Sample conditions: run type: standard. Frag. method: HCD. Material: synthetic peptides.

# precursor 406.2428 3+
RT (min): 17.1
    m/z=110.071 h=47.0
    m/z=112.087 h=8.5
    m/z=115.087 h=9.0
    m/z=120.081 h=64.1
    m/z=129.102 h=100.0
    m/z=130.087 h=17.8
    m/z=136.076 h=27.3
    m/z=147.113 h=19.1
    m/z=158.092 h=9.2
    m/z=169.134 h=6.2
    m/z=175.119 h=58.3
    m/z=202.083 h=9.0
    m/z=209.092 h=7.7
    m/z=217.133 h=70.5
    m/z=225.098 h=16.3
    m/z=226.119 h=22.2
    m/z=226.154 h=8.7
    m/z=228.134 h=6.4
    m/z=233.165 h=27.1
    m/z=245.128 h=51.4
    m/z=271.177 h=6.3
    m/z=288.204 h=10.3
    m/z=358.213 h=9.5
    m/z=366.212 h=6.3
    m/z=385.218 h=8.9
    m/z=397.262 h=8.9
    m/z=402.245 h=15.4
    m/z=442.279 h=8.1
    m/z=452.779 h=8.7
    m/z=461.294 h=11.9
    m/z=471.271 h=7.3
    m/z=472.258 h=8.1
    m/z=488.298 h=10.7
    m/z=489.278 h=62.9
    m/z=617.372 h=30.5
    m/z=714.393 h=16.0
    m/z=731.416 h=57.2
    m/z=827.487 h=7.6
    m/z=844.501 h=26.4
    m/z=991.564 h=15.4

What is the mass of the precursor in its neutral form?
1215.707 Da. Working: subtract the proton mass 1.00728 from the m/z, then multiply by 3.

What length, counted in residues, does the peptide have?
Residues: 10.

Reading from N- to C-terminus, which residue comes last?
R = arginine.

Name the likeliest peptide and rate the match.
{"KPFINKSNLR": "99%"}

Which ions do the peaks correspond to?
imm R-NH3 at 112.087 | imm F at 120.081 | y_1-NH3+ at 158.092 | y_1+ at 175.119 | int. SN at 202.083 | int. PF-CO at 217.133 | b_2+ at 226.154 | int. IN at 228.134 | int. PF at 245.128 | y_2-NH3+ at 271.177 | y_2+ at 288.204 | int. PFI at 358.213 | y_6++ at 366.212 | y_3-NH3+ at 385.218 | y_3+ at 402.245 | y_4-H2O+ at 471.271 | int. PFIN at 472.258 | y_4+ at 489.278 | y_5+ at 617.372 | y_6-NH3+ at 714.393 | y_6+ at 731.416 | y_7+ at 844.501 | y_8+ at 991.564

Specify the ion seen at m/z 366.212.
m/z 366.212 is y_6++: the last 6 residues (NKSNLR), charge 2+.

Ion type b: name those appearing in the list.
b2.